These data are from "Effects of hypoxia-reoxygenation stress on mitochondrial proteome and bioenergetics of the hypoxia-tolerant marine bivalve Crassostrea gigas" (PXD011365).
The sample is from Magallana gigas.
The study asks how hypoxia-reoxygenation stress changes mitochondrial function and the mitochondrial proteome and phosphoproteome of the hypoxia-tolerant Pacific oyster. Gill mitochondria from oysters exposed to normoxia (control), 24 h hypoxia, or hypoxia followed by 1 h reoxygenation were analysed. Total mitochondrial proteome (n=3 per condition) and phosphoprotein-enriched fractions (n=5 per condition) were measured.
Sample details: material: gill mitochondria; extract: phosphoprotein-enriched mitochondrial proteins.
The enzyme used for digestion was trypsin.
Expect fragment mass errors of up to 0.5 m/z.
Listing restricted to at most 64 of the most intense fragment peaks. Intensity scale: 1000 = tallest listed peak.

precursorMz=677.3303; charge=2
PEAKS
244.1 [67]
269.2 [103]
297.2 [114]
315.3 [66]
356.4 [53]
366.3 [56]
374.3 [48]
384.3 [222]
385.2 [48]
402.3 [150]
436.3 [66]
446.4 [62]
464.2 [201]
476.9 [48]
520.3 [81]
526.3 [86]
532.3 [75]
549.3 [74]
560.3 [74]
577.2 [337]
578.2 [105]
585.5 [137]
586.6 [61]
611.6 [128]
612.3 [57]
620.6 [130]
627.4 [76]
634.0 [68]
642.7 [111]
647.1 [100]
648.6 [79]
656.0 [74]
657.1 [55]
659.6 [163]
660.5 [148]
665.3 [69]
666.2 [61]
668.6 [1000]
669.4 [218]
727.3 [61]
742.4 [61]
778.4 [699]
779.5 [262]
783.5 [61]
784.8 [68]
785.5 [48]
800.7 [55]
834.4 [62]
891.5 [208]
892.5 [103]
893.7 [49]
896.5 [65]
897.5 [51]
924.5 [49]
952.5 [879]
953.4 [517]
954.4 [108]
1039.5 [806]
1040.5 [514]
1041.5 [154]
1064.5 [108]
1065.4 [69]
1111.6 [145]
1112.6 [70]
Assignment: GGSISPLDTSYEK - 99%
Mods: none
Calculated monoisotopic mass: 1352.6460 Da
Bonds covered: 7 of 12
Taxon: Magallana gigas
Stretches of unproven order: P6-L7, S10-K13
Matched peaks:
m/z 297.2: b4-H2O
m/z 315.3: b4
m/z 374.3: a5
m/z 384.3: b5-H2O
m/z 385.2: b5-H2O+i
m/z 402.3: b5
m/z 476.9: y8(2+)
m/z 520.3: y9(2+)
m/z 526.3: y4
m/z 577.2: y10(2+)
m/z 620.6: y11(2+)
m/z 627.4: y5
m/z 668.6: precursor-H2O(2+)
m/z 727.3: b8
m/z 742.4: y6
m/z 952.5: y8
m/z 953.4: y8+i
m/z 1039.5: y9
m/z 1040.5: y9+i